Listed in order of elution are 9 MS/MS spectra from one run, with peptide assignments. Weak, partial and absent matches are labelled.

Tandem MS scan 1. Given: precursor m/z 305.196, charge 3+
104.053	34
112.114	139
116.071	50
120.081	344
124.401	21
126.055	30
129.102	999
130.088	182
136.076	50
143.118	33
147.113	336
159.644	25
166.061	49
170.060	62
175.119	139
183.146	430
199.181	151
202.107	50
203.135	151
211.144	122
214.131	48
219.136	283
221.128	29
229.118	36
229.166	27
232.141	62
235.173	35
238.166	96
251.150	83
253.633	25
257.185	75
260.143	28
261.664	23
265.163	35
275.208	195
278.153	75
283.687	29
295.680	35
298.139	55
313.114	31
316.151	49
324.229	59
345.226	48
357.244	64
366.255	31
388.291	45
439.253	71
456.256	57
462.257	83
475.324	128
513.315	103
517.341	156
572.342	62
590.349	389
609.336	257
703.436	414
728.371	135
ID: PILDSIKK (confidence 98%)
Peak labels:
* 129.102 = y1-18
* 130.088 = y1-17
* 147.113 = y1
* 183.146 = a2
* 211.144 = b2
* 238.166 = y4^2
* 275.208 = y2
* 295.680 = y5^2
* 298.139 = int(LDS-18)
* 316.151 = int(LDS)
* 324.229 = b3
* 388.291 = y3
* 439.253 = b4
* 475.324 = y4
* 572.342 = y5-18
* 590.349 = y5
* 703.436 = y6

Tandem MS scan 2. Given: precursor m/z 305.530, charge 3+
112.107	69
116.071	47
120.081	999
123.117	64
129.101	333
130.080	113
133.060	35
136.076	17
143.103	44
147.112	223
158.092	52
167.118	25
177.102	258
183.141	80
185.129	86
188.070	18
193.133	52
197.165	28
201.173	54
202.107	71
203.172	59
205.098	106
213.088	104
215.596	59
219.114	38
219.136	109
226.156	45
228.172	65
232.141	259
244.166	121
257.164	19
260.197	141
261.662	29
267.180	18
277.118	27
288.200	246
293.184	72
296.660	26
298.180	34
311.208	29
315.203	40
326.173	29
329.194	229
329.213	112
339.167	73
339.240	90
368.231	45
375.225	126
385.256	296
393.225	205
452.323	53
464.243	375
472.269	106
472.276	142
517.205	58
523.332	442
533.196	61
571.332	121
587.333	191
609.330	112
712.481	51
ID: KLSIPLDK with an M+1 precursor (confidence 55%); else KVSKPDLK (confidence 5%)
Another sequence also explains some of the peaks.
Peak labels under the best match:
* 129.101 = y1-18
* 147.112 = y1
* 293.184 = y5^2
* 311.208 = b3-18
* 329.213 = b3
* 375.225 = y3
* 472.276 = y4

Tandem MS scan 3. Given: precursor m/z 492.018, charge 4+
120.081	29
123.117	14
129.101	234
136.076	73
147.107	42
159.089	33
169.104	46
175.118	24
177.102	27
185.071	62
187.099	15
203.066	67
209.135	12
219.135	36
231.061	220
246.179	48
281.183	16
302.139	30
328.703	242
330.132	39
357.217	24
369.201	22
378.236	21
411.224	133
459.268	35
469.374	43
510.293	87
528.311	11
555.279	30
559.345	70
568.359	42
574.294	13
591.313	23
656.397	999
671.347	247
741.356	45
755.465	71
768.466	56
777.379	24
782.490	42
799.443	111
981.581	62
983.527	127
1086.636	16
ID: YTNKEELPPHVPVEIAK with an M+1 precursor (confidence 90%)
Peak labels:
* 129.101 = y1-18
* 136.076 = imm Y
* 328.703 = y6^2
* 378.236 = y7^2
* 510.293 = int(PVEIA)
* 559.345 = y5
* 656.397 = y6
* 755.465 = y7
* 1086.636 = y10

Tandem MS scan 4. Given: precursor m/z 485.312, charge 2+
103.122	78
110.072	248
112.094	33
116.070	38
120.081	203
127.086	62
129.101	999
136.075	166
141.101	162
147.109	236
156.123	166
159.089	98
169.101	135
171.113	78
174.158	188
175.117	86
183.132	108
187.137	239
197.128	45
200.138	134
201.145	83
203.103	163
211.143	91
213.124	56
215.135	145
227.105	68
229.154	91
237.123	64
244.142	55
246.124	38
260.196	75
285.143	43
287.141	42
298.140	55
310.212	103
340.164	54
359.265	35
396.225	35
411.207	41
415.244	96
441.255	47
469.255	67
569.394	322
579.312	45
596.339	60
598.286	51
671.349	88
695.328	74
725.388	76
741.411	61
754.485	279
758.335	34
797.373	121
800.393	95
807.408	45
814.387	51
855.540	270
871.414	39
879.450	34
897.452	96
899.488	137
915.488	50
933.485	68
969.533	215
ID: ITGQPLVLK with an M+1 precursor (confidence 99%)
Peak labels:
* 129.101 = y1-18
* 197.128 = b2-18
* 215.135 = b2
* 260.196 = y2
* 359.265 = y3
* 569.394 = y5
* 754.485 = y7
* 855.540 = y8

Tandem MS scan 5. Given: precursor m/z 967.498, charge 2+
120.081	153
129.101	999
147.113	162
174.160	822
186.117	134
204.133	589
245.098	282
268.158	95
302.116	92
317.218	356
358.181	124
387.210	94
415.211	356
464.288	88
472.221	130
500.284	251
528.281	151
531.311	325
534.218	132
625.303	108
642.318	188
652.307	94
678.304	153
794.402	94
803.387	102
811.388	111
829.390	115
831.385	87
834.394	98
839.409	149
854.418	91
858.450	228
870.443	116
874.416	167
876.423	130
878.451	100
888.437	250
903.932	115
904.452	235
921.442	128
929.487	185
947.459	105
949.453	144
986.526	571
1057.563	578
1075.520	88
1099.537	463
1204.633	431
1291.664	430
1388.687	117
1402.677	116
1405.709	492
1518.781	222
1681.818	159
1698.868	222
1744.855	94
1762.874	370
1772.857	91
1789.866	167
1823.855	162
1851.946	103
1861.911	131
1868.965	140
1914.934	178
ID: LGPM(+15.99)LNSFAGANNVDVIGK with an M+1 precursor (confidence 70%); else LGP(+15.99)MLNSFAGANNVDVIGK with an M+1 precursor (confidence 30%)
Too few site-determining ions to place the modification firmly.
Peak labels under the best match:
* 120.081 = imm F
* 129.101 = y1-18
* 147.113 = y1
* 204.133 = y2
* 302.116 = int(GPM(+15.99))
* 317.218 = y3
* 358.181 = int(PM(+15.99)L)
* 464.288 = b5-64
* 472.221 = int(PM(+15.99)LN)
* 528.281 = b5
* 531.311 = y5
* 625.303 = b6-17
* 642.318 = b6
* 876.423 = b8
* 929.487 = y9
* 947.459 = b9
* 986.526 = y10
* 1057.563 = y11
* 1075.520 = b11
* 1204.633 = y12
* 1291.664 = y13
* 1388.687 = y14-17
* 1402.677 = b14
* 1405.709 = y14
* 1518.781 = y15
* 1698.868 = y17-64
* 1744.855 = y17-18
* 1762.874 = y17

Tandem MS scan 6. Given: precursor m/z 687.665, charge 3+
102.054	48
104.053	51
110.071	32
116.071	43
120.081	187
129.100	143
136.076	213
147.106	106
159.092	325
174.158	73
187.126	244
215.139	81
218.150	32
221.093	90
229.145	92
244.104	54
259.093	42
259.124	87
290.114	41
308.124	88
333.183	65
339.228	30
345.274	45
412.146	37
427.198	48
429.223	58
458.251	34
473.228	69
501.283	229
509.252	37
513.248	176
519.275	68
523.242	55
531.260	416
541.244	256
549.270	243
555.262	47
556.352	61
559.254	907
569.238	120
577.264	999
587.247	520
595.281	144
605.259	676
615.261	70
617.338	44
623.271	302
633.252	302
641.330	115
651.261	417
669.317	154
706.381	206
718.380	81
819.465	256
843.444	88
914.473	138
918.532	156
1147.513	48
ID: TLEEIDQMWADNIPAWK with an M+1 precursor (confidence 70%)
Peak labels:
* 102.054 = imm E
* 104.053 = imm M
* 159.092 = imm W
* 215.139 = b2
* 473.228 = b4
* 501.283 = y4
* 843.444 = y7
* 914.473 = y8

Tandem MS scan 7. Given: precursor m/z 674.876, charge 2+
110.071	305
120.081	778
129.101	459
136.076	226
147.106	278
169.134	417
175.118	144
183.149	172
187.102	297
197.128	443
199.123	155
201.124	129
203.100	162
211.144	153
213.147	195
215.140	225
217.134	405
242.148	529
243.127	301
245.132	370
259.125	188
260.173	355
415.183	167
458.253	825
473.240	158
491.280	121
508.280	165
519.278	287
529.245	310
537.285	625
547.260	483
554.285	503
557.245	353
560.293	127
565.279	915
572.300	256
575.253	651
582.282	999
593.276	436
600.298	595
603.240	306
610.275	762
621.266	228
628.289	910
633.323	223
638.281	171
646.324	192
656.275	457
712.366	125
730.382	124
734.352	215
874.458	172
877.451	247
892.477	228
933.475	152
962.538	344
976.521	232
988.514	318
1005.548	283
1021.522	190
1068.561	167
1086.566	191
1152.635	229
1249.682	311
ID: VPFLDKEFLQL (confidence 85%)
Peak labels:
* 120.081 = imm F
* 169.134 = a2
* 197.128 = b2
* 242.148 = y2-18
* 572.300 = b5
* 874.458 = y7-18
* 892.477 = y7
* 976.521 = b8
* 1005.548 = y8
* 1152.635 = y9
* 1249.682 = y10

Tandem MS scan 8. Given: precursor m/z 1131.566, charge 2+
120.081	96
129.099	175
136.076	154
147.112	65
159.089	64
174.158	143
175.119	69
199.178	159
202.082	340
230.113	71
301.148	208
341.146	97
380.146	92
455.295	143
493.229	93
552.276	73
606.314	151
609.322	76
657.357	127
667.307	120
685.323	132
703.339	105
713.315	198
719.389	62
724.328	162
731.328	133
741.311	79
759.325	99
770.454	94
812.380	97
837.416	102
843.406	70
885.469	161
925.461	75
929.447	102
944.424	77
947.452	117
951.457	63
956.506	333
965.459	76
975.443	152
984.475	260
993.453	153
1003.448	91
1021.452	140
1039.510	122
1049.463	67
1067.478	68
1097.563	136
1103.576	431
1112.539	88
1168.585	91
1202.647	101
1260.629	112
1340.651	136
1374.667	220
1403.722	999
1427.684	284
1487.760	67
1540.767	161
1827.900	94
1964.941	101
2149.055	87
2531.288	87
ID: FNGSPDIKSNVFADLSLYFK (confidence 90%)
Peak labels:
* 120.081 = imm F
* 136.076 = imm Y
* 147.112 = y1
* 301.148 = int(SNV)
* 657.357 = y5
* 703.339 = a7
* 713.315 = b7-18
* 731.328 = b7
* 770.454 = y6
* 885.469 = y7
* 929.447 = b9-17
* 956.506 = y8
* 1103.576 = y9
* 1202.647 = y10
* 1403.722 = y12

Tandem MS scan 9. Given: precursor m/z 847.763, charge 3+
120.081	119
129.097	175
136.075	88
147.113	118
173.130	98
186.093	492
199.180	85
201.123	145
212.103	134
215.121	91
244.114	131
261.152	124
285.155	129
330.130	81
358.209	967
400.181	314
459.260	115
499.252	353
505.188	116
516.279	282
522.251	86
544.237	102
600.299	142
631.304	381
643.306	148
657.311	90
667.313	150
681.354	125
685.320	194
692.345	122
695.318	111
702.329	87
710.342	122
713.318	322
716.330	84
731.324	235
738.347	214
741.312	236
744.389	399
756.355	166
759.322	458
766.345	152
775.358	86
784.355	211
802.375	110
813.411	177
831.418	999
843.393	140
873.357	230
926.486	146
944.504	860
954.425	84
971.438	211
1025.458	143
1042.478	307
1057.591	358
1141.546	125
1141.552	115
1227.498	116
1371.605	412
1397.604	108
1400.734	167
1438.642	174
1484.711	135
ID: ANVDVTN(+0.98)QQAVDDLLLSLDGTPNK (confidence 75%); else ANVDVTNQ(+0.98)QAVDDLLLSLDGTPNK (confidence 20%)
Too few site-determining ions to place the modification firmly.
Peak labels under the best match:
* 147.113 = y1
* 173.130 = int(VT-28)
* 201.123 = int(VT)
* 212.103 = int(PN)
* 261.152 = y2
* 285.155 = b3
* 330.130 = int(VDD)
* 358.209 = y3
* 400.181 = b4
* 459.260 = y4
* 499.252 = b5
* 516.279 = y5
* 600.299 = b6
* 631.304 = y6
* 692.345 = y13-17^2
* 744.389 = y7
* 813.411 = y8-18
* 831.418 = y8
* 843.393 = b8
* 926.486 = y9-18
* 944.504 = y9
* 954.425 = b9-17
* 971.438 = b9
* 1025.458 = b10-17
* 1042.478 = b10
* 1057.591 = y10
* 1141.546 = b11
* 1371.605 = b13
* 1400.734 = y13

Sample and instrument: The enzyme used for digestion was trypsin.